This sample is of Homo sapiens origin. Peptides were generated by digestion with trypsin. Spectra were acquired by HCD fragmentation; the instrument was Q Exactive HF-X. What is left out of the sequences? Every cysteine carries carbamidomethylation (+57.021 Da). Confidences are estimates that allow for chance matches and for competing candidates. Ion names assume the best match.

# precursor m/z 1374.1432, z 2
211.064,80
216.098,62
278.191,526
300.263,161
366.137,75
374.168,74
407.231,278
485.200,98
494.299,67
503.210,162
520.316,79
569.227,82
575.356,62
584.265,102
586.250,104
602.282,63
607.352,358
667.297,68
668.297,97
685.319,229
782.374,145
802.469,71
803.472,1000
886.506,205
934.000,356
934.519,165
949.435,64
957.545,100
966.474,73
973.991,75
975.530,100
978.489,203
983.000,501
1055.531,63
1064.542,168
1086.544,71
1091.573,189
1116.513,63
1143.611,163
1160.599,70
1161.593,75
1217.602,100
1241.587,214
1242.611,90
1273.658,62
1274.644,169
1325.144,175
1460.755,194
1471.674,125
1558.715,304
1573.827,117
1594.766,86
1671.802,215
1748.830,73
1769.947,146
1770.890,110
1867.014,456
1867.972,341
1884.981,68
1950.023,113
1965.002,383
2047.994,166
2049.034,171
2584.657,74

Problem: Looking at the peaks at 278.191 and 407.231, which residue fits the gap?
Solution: The interval measures 129.040 and matches glutamate (E), residue mass 129.043.

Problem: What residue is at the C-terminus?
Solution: Arginine, written R.

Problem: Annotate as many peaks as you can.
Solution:
y(2) +PR[Label:13C(6)]: 278.191
y(3) +E: 407.231
y(4) +I: 520.316
y(5) +S: 607.352
y(7) +PV: 803.472
y(9) +AT[Phospho]: 1055.531
y(11) +GE: 1241.587
y(13) +VM: 1471.674
y(14) +S: 1558.715
y(15) +L: 1671.802
y(16) +V: 1770.890
y(18) +PP: 1965.002
y(18)(2+): 983.000
b(2) +TN: 216.098
b(4) +SA: 374.168
b(5) +E: 503.210
b(6) +V: 602.282
y(8)-H3PO4: 886.506
y(8)-H2O: 966.474
y(9)-H3PO4: 957.545
y(11)-H3PO4: 1143.611
y(12)-H3PO4: 1274.644
y(14)-H3PO4: 1460.755
y(15)-H3PO4: 1573.827
y(17)-H3PO4: 1769.947
y(18)-H3PO4: 1867.014
y(18)-H3PO4(2+): 934.000
y(18)-H2O(2+): 973.991
y(19)-H3PO4: 2047.994
y(23)-H3PO4(2+): 1217.602
b(5)-H2O: 485.200
b(6)-H2O: 584.265
b(7)-H3PO4: 685.319
b(8)-H3PO4: 782.374
b(10)-H3PO4: 978.489
b(11)-H3PO4: 1091.573
b(16)-H3PO4: 1594.766
p-H3PO4(2+): 1325.144
int PPVLS: 494.299

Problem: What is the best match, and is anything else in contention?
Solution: TNSAEVT[Phospho]PPVLSVMGEAT[Phospho]PVSIEPR[Label:13C(6)]
Probability correct: 99%

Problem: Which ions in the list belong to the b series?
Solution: b2, b4, b5 and b6.